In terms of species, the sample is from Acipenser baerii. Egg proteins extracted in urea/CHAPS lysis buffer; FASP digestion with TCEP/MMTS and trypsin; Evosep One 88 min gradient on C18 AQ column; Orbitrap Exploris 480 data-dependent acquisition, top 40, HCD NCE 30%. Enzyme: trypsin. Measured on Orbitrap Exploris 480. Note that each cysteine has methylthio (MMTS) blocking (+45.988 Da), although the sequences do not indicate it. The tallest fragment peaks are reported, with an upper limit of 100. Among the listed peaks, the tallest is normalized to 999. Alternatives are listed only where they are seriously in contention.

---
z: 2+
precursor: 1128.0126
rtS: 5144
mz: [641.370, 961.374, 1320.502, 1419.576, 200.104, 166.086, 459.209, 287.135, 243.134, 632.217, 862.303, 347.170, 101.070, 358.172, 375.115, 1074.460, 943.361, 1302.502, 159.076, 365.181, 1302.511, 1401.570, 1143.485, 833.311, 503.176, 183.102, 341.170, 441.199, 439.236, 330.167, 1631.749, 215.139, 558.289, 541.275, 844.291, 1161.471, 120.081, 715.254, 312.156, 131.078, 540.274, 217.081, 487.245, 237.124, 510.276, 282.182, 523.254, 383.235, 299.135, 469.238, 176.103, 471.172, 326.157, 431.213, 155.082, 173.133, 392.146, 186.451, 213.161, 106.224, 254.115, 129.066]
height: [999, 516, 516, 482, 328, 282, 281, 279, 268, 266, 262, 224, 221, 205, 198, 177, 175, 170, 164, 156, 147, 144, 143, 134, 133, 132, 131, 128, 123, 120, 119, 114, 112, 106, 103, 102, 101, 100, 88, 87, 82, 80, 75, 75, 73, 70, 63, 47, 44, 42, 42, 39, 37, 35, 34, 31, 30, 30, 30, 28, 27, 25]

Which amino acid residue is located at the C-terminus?
It is phenylalanine (F).

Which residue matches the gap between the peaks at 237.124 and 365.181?
Observed 128.057, residue mass 128.059, matched to glutamine (Q).

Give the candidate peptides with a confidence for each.
1. IESEPCQQETEVLSLSAQAF [99%]

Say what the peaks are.
101.070 imm Q, 120.081 imm F, 166.086 y1, 215.139 a2, 237.124 y2, 243.134 b2, 287.135 internal SAQ, 312.156 b3-H2O, 330.167 b3, 347.170 y3-H2O, 358.172 internal SAQA, 365.181 y3, 375.115 internal PCQ, 431.213 a4, 441.199 b4-H2O, 459.209 b4, 503.176 internal PCQQ, 523.254 y5, 632.217 internal PCQQE, 833.311 b7, 943.361 b8-H2O, 961.374 b8, 1302.502 b11-H2O, 1320.502 b11, 1401.570 b12-H2O, 1419.576 b12

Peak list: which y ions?
y1, y2, y3 and y5.

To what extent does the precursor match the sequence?
The deviation from the calculated m/z of 1128.0140 is -1.2 ppm.

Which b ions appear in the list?
b2, b3, b4, b7, b8, b11 and b12.

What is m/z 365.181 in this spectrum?
The ion y3 accounts for m/z 365.181: the last 3 residues (QAF), charge 1+.